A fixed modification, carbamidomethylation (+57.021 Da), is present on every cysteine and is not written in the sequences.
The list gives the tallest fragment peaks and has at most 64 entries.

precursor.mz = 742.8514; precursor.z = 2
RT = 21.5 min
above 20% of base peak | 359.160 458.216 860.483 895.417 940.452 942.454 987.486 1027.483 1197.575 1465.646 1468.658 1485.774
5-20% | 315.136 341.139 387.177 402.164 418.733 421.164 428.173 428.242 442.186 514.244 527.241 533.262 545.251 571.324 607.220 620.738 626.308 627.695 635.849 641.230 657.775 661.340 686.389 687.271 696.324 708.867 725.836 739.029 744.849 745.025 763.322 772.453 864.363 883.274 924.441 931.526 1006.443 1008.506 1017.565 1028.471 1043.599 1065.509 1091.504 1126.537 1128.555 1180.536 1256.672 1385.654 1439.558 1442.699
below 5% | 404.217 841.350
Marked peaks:
- 404.217: y3
- 533.262: y4
- 696.324: y5
- 940.452: y7
- 1027.483: y8
- 514.244: y8^2
- 1126.537: y9
- 1197.575: y10
- 359.160: b4
- 458.216: b5
- 545.251: b6
- 1180.536: y10-17
- 341.139: b4-18
- 527.241: b6-18
- 421.164: int(YEQ)
Top candidate: ASEAVSPFYEQTR
Probability: 0.99
Close rivals: n/a
Mods: none; Mass error: -4.1 ppm; Explained intensity: 39%; Taxon: Periconia digitata; Measured neutral mass: 1483.688 Da; Residues whose order the peaks leave open: A1-E3, P7-F8, Q11-R13

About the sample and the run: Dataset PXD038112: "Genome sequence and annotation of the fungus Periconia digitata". Sample source (organism): Periconia digitata. Sample conditions: strain: Y3 (CNCM I-4278); material: mycelium. Peptides were produced with trypsin as the protease. Recorded on timsTOF Pro.